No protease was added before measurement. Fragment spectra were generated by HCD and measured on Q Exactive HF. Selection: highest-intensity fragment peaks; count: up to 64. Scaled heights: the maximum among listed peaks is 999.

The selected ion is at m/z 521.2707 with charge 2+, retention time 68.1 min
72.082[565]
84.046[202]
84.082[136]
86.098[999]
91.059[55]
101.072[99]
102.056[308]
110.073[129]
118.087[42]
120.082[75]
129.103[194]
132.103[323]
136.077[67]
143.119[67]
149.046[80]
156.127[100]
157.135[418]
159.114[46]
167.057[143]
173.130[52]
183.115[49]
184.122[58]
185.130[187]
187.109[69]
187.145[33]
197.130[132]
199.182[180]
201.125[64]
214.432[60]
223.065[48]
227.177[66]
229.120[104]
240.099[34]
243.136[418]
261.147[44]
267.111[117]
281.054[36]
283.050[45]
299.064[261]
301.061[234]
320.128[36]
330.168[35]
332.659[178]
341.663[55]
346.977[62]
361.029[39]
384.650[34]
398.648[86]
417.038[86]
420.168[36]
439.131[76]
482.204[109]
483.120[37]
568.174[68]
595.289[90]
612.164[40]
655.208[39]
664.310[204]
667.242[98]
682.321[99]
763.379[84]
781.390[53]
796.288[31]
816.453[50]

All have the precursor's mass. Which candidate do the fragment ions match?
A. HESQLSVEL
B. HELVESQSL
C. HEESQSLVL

A fits best. Match counts for b and y ions: 8 for A, 2 for B and 2 for C.

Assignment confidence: 99%
Marked peaks: y1 at 132.103, y2 at 261.147, b2 at 267.111, b4 at 482.204, b5 at 595.289, b6 at 682.321, b6(2+) at 341.663, b7 at 781.390, y2-H2O at 243.136, b6-H2O at 664.310, b6-H2O(2+) at 332.659, b7-H2O at 763.379, int(SV-CO) at 159.114, int(LS-CO) at 173.130, int(LS-H2O) at 183.115, int(SV) at 187.109, int(LS) at 201.125, int(VE) at 229.120, imm. V at 72.082, imm. E-H2O at 84.046, imm. L/I at 86.098, imm. Q at 101.072, imm. E at 102.056, imm. H at 110.073